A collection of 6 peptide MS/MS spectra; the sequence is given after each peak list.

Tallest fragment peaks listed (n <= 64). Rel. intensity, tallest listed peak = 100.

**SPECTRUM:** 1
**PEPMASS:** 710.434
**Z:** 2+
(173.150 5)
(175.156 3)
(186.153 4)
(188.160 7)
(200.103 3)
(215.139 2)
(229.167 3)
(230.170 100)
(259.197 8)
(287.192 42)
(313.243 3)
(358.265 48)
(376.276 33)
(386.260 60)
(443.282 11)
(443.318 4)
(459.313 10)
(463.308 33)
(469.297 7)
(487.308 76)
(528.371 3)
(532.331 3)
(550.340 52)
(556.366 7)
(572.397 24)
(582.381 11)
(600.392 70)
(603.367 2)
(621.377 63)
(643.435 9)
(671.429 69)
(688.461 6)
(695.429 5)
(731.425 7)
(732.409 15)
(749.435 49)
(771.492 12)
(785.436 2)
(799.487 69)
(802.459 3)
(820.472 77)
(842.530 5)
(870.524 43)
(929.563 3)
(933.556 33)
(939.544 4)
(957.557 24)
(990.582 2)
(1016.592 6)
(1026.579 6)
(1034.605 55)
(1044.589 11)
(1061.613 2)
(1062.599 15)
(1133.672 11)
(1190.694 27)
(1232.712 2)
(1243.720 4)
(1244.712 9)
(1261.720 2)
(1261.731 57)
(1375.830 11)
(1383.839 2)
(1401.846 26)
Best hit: (tmt)-GVTLAQASSK(tmt), very high, 99%
PTMs: a TMT 6/10/11-plex tag on the N-terminus and a TMT 6/10/11-plex tag on K10
Theoretical neutral mass: 1418.8499 Da
Explained intensity: 84%
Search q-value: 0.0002
Source protein: Large ribosomal subunit protein uL18 (rplR, Q99S37)
Location: 50-59
Interpreted peaks: 376.276 is y1, 463.308 is y2, 550.340 is y3, 621.377 is y4, 749.435 is y5, 820.472 is y6, 933.556 is y7, 1034.605 is y8, 1133.672 is y9, 287.192 is b1, 386.260 is b2, 487.308 is b3, 600.392 is b4, 671.429 is b5, 799.487 is b6, 870.524 is b7, 957.557 is b8, 1044.589 is b9, 532.331 is y3-H2O, 603.367 is y4-H2O, 731.425 is y5-H2O, 732.409 is y5-NH3, 802.459 is y6-H2O, 1016.592 is y8-H2O, 469.297 is b3-H2O, 582.381 is b4-H2O, 939.544 is b8-H2O, 1026.579 is b9-H2O, 259.197 is a1, 358.265 is a2, 459.313 is a3, 572.397 is a4, 643.435 is a5, 771.492 is a6, 842.530 is a7, 929.563 is a8, 200.103 is internal AQ, 215.139 is internal TL, 230.170 is intact tag

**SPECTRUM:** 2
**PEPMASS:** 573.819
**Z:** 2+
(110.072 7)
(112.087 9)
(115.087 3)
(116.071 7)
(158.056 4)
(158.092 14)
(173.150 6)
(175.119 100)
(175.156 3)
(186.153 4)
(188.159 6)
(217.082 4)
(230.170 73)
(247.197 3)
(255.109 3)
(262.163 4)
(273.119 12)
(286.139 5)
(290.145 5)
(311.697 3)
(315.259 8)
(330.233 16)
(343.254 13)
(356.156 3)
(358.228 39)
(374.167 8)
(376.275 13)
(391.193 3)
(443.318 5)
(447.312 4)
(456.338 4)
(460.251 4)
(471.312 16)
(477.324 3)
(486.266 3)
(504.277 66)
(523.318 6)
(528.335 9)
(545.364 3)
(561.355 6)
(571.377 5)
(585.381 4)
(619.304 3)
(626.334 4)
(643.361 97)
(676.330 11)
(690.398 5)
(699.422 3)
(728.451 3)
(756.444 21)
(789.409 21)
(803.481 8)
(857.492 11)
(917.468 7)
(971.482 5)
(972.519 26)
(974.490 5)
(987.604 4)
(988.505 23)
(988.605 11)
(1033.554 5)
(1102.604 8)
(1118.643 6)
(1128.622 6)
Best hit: (tmt)-QLGDLTDR, very high, 99%
PTMs: a TMT 6/10/11-plex tag on the N-terminus
Theoretical neutral mass: 1145.6243 Da
Explained intensity: 72%
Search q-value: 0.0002
Interpreted peaks: 175.119 is y1, 290.145 is y2, 391.193 is y3, 504.277 is y4, 619.304 is y5, 676.330 is y6, 789.409 is y7, 358.228 is b1, 471.312 is b2, 528.335 is b3, 643.361 is b4, 756.444 is b5, 857.492 is b6, 972.519 is b7, 158.092 is y1-NH3, 273.119 is y2-NH3, 374.167 is y3-NH3, 486.266 is y4-H2O, 626.334 is b4-NH3, 330.233 is a1, 443.318 is a2, 728.451 is a5, 217.082 is internal TD, 286.139 is internal LGD, 112.087 is imm. R-NH3, 230.170 is intact tag

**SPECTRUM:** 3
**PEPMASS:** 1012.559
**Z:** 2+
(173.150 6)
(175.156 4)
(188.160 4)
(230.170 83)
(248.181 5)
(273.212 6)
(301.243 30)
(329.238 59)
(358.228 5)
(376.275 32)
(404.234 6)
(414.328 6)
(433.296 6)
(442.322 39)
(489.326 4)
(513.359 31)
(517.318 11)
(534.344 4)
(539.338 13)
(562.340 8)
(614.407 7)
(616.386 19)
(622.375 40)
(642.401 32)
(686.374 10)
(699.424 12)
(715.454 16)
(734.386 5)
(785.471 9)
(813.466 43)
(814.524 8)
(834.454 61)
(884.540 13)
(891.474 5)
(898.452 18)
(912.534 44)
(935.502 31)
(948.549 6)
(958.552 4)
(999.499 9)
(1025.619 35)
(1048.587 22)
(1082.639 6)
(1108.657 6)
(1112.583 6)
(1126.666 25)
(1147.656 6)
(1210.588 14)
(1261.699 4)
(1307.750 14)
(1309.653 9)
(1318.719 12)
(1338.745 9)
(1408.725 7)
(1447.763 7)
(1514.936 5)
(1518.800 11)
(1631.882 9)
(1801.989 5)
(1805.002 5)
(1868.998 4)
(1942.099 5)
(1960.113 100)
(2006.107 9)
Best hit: (tmt)-VIAEGNVITPDM(ox)YK(tmt), very high, 99%
PTMs: a TMT 6/10/11-plex tag on the N-terminus, oxidation on M12 and a TMT 6/10/11-plex tag on K14
Theoretical neutral mass: 2023.1066 Da
Explained intensity: 71%
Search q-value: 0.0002
Source protein: Putative N-acetylmannosamine-6-phosphate 2-epimerase (nanE, P65516)
Location: 177-190
Interpreted peaks: 376.275 is y1, 539.338 is y2, 686.374 is y3, 898.452 is y5, 999.499 is y6, 1112.583 is y7, 329.238 is b1, 442.322 is b2, 513.359 is b3, 642.401 is b4, 699.424 is b5, 813.466 is b6, 912.534 is b7, 1025.619 is b8, 1126.666 is b9, 1338.745 is b11, 622.375 is y3-CH4SO, 834.454 is y5-CH4SO, 935.502 is y6-CH4SO, 1048.587 is y7-CH4SO, 1147.656 is y8-CH4SO, 1261.699 is y9-CH4SO, 1318.719 is y10-CH4SO, 1447.763 is y11-CH4SO, 1518.800 is y12-CH4SO, 1631.882 is y13-CH4SO, 1108.657 is b9-H2O, 301.243 is a1, 414.328 is a2, 614.407 is a4, 785.471 is a6, 884.540 is a7, 230.170 is intact tag

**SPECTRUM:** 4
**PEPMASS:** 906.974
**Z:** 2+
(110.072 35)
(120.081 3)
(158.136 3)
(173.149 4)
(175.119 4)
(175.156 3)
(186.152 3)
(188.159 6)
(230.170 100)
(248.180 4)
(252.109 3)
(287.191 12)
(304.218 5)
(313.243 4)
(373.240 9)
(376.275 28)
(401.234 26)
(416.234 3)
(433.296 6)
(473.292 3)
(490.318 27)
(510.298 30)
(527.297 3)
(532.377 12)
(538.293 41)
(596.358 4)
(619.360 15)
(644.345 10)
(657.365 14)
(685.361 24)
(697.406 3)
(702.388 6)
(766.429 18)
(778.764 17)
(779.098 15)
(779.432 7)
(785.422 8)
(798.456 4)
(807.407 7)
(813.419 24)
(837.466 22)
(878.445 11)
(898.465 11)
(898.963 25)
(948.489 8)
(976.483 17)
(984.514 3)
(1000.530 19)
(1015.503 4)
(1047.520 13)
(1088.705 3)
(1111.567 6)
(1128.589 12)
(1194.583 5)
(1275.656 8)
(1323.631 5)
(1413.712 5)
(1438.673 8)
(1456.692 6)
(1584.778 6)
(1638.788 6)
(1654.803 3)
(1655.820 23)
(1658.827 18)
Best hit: (tmt)-GNHFQYAFENK(tmt), very high, 99%
PTMs: a TMT 6/10/11-plex tag on the N-terminus and a TMT 6/10/11-plex tag on K11
Theoretical neutral mass: 1811.9361 Da
Explained intensity: 68%
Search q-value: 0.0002
Interpreted peaks: 376.275 is y1, 490.318 is y2, 619.360 is y3, 766.429 is y4, 837.466 is y5, 1000.530 is y6, 1128.589 is y7, 1275.656 is y8, 287.191 is b1, 401.234 is b2, 538.293 is b3, 685.361 is b4, 813.419 is b5, 976.483 is b6, 1047.520 is b7, 1194.583 is b8, 1323.631 is b9, 473.292 is y2-NH3, 1111.567 is y7-NH3, 373.240 is a2, 510.298 is a3, 657.365 is a4, 785.422 is a5, 948.489 is a6, 898.465 is parent-NH3++, 252.109 is internal NH, 110.072 is imm. H, 120.081 is imm. F, 230.170 is intact tag

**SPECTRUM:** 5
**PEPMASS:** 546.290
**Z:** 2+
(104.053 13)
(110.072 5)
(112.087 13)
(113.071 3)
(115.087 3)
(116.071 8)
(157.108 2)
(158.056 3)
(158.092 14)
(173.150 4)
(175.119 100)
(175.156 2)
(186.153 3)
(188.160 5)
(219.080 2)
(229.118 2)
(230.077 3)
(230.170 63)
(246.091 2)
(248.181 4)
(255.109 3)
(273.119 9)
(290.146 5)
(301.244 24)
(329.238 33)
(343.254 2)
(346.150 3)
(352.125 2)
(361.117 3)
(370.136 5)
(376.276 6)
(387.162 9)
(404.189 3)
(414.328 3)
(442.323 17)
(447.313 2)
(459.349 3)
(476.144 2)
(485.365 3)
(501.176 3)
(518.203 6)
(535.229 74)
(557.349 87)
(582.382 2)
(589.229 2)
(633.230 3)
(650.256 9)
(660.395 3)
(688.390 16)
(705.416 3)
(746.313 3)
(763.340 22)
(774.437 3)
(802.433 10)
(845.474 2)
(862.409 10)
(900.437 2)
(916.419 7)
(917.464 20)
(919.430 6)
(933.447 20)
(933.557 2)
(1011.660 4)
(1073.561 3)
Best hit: (tmt)-VLDMNDR, very high, 99%
PTMs: a TMT 6/10/11-plex tag on the N-terminus
Theoretical neutral mass: 1090.5644 Da
Explained intensity: 81%
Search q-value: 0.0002
Source protein: Formate--tetrahydrofolate ligase (fhs, Q99TD2)
Location: 166-172
Interpreted peaks: 175.119 is y1, 290.146 is y2, 404.189 is y3, 535.229 is y4, 650.256 is y5, 763.340 is y6, 329.238 is b1, 442.323 is b2, 557.349 is b3, 688.390 is b4, 802.433 is b5, 917.464 is b6, 157.108 is y1-H2O, 158.092 is y1-NH3, 273.119 is y2-NH3, 387.162 is y3-NH3, 518.203 is y4-NH3, 633.230 is y5-NH3, 746.313 is y6-NH3, 900.437 is b6-NH3, 301.244 is a1, 414.328 is a2, 660.395 is a4, 774.437 is a5, 229.118 is internal LD, 230.077 is internal ND, 246.091 is internal MN, 361.117 is internal DMN, 476.144 is internal DMND, 104.053 is imm. M, 112.087 is imm. R-NH3, 230.170 is intact tag

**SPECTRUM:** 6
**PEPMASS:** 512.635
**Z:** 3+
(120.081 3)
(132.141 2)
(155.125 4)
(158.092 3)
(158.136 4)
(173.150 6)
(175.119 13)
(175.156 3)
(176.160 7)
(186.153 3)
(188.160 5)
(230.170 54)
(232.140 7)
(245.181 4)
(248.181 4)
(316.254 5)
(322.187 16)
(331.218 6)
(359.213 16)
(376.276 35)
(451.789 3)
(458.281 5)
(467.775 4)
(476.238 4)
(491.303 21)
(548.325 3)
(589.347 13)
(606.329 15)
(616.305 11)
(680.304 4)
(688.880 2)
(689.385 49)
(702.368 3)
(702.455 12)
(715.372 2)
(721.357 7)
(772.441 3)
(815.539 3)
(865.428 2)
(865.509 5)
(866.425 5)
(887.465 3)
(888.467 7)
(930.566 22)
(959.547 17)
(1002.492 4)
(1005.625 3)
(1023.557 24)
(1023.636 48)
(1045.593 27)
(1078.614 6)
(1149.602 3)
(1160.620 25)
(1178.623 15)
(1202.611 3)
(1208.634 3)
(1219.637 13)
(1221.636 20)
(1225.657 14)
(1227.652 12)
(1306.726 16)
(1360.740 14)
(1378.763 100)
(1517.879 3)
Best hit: (tmt)-EVK(tmt)DDDK(tmt), very high, 99%
PTMs: a TMT 6/10/11-plex tag on the N-terminus, a TMT 6/10/11-plex tag on K3 and a TMT 6/10/11-plex tag on K7
Theoretical neutral mass: 1534.8811 Da
Explained intensity: 33%
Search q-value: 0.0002
Interpreted peaks: 376.276 is y1, 491.303 is y2, 606.329 is y3, 721.357 is y4, 1078.614 is y5, 589.347 is y6++, 359.213 is b1, 458.281 is b2, 815.539 is b3, 930.566 is b4, 1045.593 is b5, 1160.620 is b6, 331.218 is a1, 230.170 is intact tag

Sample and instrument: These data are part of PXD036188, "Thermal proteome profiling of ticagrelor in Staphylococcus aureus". The sample is from Staphylococcus aureus. For digestion, trypsin was used. Instrument for these spectra: Q Exactive.